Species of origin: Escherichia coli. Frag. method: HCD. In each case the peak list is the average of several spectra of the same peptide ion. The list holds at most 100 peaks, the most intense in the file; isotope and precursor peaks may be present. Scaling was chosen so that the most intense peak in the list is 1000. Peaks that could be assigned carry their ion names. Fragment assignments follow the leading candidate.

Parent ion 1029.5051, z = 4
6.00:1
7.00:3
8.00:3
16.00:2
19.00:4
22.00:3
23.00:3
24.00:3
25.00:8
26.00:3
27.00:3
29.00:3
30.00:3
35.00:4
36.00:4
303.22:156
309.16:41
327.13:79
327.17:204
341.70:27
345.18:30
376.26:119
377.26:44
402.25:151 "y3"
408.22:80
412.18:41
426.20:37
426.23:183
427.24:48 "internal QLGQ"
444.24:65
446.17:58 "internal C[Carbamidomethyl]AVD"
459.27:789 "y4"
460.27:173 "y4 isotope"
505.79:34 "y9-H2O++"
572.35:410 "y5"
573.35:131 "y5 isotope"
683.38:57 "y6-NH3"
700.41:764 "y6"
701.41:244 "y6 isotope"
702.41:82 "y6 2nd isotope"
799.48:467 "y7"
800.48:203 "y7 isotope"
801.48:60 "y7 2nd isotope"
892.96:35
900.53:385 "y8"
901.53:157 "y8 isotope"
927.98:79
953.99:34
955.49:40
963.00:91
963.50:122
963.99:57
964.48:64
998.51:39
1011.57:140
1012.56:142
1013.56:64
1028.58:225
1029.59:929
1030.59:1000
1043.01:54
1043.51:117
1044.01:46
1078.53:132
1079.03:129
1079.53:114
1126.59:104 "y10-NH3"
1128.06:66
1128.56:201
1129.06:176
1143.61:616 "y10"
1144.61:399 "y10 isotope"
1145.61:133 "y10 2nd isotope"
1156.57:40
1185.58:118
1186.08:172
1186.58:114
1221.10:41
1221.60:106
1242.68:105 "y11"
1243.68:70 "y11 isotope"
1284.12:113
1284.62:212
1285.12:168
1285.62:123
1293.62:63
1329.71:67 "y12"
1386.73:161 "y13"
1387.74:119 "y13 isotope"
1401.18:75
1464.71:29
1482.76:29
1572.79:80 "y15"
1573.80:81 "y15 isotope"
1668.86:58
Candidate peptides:
1. ETTPTTVN[Deamidated]GGTVHFKGEVVN[Deamidated]AAC[Carbamidomethyl]AVDAGSVDQTVQLGQVR | 90%
Modifications: deamidation on N8, deamidation on N20 and carbamidomethylation on C23; Monoisotopic mass: 4113.9913 Da; Stretches of unproven order: E1-V25, D26-A27, D31-Q32, Q38-R40